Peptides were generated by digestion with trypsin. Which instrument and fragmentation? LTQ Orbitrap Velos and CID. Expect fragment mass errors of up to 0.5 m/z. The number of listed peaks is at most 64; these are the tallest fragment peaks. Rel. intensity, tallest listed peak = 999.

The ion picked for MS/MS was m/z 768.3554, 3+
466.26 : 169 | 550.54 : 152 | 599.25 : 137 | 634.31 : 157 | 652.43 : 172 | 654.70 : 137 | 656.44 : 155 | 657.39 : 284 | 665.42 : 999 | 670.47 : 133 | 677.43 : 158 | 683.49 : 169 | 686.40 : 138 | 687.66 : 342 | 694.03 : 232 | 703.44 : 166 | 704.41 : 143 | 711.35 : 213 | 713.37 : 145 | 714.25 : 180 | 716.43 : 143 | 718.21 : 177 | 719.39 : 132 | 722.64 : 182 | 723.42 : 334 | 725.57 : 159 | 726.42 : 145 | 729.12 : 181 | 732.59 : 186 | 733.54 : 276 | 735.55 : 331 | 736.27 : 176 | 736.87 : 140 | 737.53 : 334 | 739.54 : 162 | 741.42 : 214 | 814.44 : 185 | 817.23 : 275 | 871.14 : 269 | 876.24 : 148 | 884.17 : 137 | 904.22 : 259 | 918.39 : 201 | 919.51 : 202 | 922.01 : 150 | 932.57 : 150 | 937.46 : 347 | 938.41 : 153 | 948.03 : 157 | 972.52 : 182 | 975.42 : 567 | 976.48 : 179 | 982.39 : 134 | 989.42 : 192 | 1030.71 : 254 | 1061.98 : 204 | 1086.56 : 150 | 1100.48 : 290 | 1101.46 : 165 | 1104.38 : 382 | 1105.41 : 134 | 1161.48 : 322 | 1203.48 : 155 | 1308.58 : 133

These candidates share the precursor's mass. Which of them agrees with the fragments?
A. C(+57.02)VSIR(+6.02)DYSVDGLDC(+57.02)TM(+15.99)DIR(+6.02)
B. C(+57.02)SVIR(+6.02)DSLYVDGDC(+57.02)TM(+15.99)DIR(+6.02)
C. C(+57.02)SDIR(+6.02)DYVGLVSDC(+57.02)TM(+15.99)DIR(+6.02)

C(+57.02)SVIR(+6.02)DSLYVDGDC(+57.02)TM(+15.99)DIR(+6.02), option B. Totals of matched b and y ions: 10 for A, 16 for B and 8 for C.

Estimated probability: 99%
Peak assignments: y5 (657.39); b6 (737.53); y6 (817.23); b8-18 (919.51); b8 (937.46); b8 iso1 (938.41); b16(2+) (948.03); y8 (989.42); b18(2+) (1061.98); b9 (1100.48); b9 iso1 (1101.46); y9 (1104.38); y9 iso1 (1105.41); y10 (1203.48)